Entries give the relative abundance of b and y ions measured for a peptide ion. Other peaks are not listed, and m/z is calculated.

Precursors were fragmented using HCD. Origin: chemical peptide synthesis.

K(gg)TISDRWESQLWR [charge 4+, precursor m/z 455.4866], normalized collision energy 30
{175.119, 17} "y1+"
{344.193, 16} "b2+"
{345.190, 2} "y5++"
{361.198, 40} "y2+"
{457.277, 5} "b3+"
{474.282, 43} "y3+"
{501.262, 3} "b7++"
{565.783, 13} "b8++"
{580.802, 12} "y8++"
{602.341, 6} "y4+"
{609.299, 11} "b9++"
{638.315, 8} "y9++"
{673.328, 54} "b10++"
{681.831, 100} "y10++"
{689.373, 5} "y5+"
{729.870, 4} "b11++"
{738.373, 10} "y11++"
{788.897, 4} "y12++"

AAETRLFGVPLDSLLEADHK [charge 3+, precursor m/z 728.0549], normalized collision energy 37
{143.081, 5} "b2+"
{147.113, 9} "y1+"
{284.172, 51} "y2+"
{399.199, 11} "y3+"
{470.236, 17} "y4+"
{473.261, 2} "b9++"
{521.788, 2} "b10++"
{529.273, 13} "b5+"
{599.278, 24} "y5+"
{619.325, 8} "y11++"
{642.357, 5} "b6+"
{712.362, 35} "y6+"
{789.425, 6} "b7+"
{825.446, 10} "y7+"
{846.447, 74} "b8+"
{912.479, 17} "y8+"
{945.515, 100} "b9+"
{1027.505, 32} "y9+"
{1140.589, 10} "y10+"
{1155.652, 3} "b11+"
{1237.642, 12} "y11+"
{1270.679, 6} "b12+"
{1357.711, 4} "b13+"

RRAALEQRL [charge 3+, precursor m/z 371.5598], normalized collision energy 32
{132.102, 16} "y1+"
{157.108, 27} "b2++"
{192.627, 8} "b3++"
{228.146, 17} "b4++"
{273.156, 5} "y4++"
{284.688, 25} "b5++"
{288.203, 11} "y2+"
{349.209, 92} "b6++"
{413.238, 48} "b7++"
{416.262, 81} "y3+"
{455.284, 4} "b4+"
{478.785, 4} "y8++"
{545.304, 100} "y4+"
{658.388, 21} "y5+"
{697.410, 5} "b6+"
{729.425, 11} "y6+"
{800.462, 12} "y7+"
{825.469, 4} "b7+"